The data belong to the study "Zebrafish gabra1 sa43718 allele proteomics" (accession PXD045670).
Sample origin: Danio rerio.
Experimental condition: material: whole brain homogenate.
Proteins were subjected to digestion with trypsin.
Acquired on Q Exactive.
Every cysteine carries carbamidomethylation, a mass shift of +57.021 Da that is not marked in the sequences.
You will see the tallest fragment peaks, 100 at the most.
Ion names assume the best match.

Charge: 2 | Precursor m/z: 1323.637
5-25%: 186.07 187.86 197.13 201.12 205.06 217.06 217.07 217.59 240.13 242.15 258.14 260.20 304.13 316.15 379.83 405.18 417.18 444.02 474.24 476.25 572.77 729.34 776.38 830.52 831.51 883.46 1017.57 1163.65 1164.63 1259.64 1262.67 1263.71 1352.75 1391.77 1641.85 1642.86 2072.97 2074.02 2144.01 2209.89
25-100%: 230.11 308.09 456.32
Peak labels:
y2: 260.20
y4: 456.32
y7: 830.52
y10: 1163.65
y12: 1391.77
y14: 1641.85
b2: 201.12
b3: 258.14
b4: 405.18
b3-H2O: 240.13
VGM(ox) internal: 304.13
y14 iso1: 1642.86
Top hit: TVGM(ox)VAGDEESYEVFADIFNPVIK
Est. probability: 0.90
Not ruled out: n/a
Formula: C119H180N26O40S; Cleavages seen: 9 of 23; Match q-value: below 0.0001; Taxon: Danio rerio; Neutral mass: 2645.259 Da